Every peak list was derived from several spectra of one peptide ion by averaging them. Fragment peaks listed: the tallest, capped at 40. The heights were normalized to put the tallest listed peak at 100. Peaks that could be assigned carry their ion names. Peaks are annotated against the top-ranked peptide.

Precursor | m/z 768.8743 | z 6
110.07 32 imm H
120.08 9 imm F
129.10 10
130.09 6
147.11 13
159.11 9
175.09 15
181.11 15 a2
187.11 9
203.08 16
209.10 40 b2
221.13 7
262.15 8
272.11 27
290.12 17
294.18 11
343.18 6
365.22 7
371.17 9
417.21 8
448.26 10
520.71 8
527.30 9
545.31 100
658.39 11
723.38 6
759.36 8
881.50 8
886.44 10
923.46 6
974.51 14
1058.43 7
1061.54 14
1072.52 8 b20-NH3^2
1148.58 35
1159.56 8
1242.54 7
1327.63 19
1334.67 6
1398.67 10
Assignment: HASDDEPFSALAFKIATDPFVGN(+0.98)LTFFRVYSGVVN(+0.98)SGDTVLN(+0.98)S [0.60]; or other [0.40]

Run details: Sample organism: Escherichia coli. Method used for fragmentation: HCD.